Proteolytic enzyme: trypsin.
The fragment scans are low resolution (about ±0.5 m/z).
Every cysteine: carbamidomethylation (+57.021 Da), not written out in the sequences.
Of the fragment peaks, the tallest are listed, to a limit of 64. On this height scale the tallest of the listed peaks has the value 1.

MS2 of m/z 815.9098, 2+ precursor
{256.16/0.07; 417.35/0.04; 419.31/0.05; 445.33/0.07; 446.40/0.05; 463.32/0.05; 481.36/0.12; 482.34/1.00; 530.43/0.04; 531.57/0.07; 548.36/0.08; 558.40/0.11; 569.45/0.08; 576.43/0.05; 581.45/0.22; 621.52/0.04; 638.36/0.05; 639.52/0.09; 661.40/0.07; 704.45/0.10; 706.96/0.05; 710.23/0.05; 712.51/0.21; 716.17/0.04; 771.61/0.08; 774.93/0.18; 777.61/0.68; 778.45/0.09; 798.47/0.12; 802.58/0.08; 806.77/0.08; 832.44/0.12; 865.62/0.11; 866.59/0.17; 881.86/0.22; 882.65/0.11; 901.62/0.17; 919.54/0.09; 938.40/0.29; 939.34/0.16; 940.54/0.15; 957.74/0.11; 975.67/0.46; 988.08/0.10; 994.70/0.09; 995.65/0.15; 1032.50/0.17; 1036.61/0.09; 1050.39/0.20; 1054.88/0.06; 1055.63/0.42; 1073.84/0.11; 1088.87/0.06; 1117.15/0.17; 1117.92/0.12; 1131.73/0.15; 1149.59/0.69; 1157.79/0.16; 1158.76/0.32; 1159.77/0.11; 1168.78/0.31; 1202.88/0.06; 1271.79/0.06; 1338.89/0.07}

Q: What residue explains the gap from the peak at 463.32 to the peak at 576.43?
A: A residue mass of 113.08, that of leucine or isoleucine (L/I), matches the observed gap of 113.11.

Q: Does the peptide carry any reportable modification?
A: Yes, the peptide has a heavy SILAC label on K14.

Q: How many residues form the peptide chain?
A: Residues: 14.

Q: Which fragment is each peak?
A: 256.16 = y2 +TK[+8.0142] | 482.34 = y4 +PE | 581.45 = y5 +V | 712.51 = y6 +M | 940.54 = y8 +EV | 1055.63 = y9 +D | 1168.78 = y10 +I | 1338.89 = y12 +GL | 463.32 = b4 | 576.43 = b5 +I | 919.54 = b8 +DEV | 1149.59 = b10 +MV | 445.33 = b4-H2O | 558.40 = b5-H2O | 802.58 = b7-H2O | 1032.50 = b9-H2O | 548.36 = a5

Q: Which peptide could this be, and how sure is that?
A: EYGLIDEVMVPETK[+8.0142]
Conf.: firm

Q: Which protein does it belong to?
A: ATP-dependent Clp protease proteolytic subunit (clpP, A6QF76), residues 182 to 195.

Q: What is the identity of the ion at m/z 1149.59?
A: The peak at m/z 1149.59 belongs to b10, i.e. the first 10 residues (EYGLIDEVMV), charge 1+.